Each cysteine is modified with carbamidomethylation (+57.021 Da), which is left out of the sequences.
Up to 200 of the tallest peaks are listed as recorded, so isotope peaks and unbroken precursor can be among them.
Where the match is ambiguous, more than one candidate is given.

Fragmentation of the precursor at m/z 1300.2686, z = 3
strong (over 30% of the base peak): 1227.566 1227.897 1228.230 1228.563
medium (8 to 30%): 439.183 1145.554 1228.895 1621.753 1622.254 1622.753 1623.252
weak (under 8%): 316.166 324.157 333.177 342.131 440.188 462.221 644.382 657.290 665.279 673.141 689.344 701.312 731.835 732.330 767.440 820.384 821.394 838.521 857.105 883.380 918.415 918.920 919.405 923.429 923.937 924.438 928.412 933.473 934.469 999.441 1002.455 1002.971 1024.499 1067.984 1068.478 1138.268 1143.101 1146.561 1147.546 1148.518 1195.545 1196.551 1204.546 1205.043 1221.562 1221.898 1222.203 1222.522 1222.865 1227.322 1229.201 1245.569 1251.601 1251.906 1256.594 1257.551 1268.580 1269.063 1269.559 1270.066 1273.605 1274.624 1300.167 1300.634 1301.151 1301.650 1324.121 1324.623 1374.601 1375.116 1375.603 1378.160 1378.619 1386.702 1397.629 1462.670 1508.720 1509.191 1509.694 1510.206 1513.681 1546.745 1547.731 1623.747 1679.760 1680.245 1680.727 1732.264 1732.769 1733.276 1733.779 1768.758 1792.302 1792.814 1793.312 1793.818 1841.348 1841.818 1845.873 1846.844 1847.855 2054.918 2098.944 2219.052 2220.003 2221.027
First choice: FAPPEDPEPWSGVRDGTSQPAMCLQPDIMNLEDAK
Certainty: fairly confident, 90%
Theoretical neutral mass: 3897.7648 Da
Mass error: +4.9 ppm
Share of listed intensity explained: 75%
Bonds covered: 17 of 34
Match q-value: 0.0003
Source protein: Pyrethroid hydrolase Ces2a (Ces2a, Q8QZR3)
Neutral mass: 3897.784 Da
Residues whose order the peaks leave open: F1-A2, P4-D6, P7-E8, P9-V13, R14-D15, G16-Q19, P20-M22, P26-D27, N30-L31, A34-K35
Fragment assignments:
- b3+, 316.166
- int(PPE), 324.157
- y3+, 333.177
- int(PED), 342.131
- int(PPED), 439.183
- int(PPED) iso1, 440.188
- y4+, 462.221
- b6+, 657.290
- int(PPEDPE), 665.279
- y6+, 689.344
- int(PAMCLQ), 701.312
- y7+, 820.384
- y7+ iso1, 821.394
- b8+, 883.380
- y16++, 923.429
- y16++ iso1, 923.937
- y16++ iso2, 924.438
- y8+, 933.473
- y8+ iso1, 934.469
- y10+, 1145.554
- y10+ iso1, 1146.561
- b10-H2O+, 1148.518
- y33+++, 1227.566
- y33+++ iso1, 1227.897
- y33+++ iso2, 1228.230
- y33+++ iso3, 1228.563
- y22++, 1245.569
- y11-NH3+, 1256.594
- y11+, 1273.605
- y12+, 1386.702
- y27++, 1508.720
- y13+, 1546.745
- b14-H2O+, 1547.731
- y29++, 1621.753
- y29++ iso1, 1622.254
- y29++ iso2, 1622.753
- y29++ iso3, 1623.252
- y32++, 1792.302
- y32++ iso1, 1792.814
- y32++ iso2, 1793.312
- y32++ iso3, 1793.818
- b33++, 1841.348
- y16+, 1845.873
- y20+, 2219.052

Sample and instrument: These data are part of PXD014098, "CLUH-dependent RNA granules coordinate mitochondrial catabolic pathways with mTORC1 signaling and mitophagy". The specimen is from Mus musculus. Sample details: material: primary hepatocytes; genotype: liver-specific Cluh knockout. The peptides come from proteins digested with trypsin. Tandem mass spectra were obtained on Q Exactive by means of HCD fragmentation.